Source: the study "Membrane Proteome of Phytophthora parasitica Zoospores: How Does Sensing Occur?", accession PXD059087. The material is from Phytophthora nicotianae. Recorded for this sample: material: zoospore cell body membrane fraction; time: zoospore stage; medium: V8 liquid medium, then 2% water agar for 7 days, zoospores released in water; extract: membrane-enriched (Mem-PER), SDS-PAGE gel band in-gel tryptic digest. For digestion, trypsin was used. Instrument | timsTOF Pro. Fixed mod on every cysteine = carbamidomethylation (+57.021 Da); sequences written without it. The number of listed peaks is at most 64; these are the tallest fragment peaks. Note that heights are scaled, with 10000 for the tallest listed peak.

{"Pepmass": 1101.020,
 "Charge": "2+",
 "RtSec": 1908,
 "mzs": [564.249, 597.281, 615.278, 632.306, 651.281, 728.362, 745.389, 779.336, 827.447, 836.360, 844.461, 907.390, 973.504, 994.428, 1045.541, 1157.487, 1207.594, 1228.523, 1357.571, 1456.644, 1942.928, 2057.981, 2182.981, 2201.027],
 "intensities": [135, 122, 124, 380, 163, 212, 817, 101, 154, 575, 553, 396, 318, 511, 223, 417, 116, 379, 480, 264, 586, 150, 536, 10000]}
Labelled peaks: {"564.249": "y5", "615.278": "b6-17", "632.306": "b6", "651.281": "y6", "728.362": "b7-17", "745.389": "b7", "779.336": "y7", "836.360": "y8", "844.461": "b8", "907.390": "y9", "973.504": "b9", "994.428": "y10", "1157.487": "y11", "1207.594": "b11", "1228.523": "y12", "1357.571": "y13", "1456.644": "y14", "1942.928": "y18", "2201.027": "precursor"}
Candidate: GSNPYLIVEAYSAGQSCAADK
Assignment confidence: very strong, 99%
Alternative assignments: none
Modifications: only the fixed ones; Calculated mass: 2200.0106 Da; Intensity explained: 93%; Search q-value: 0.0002; Neutral mass: 2200.025 Da; Order taken from the database: G1-N3, P4-L6, C17-K21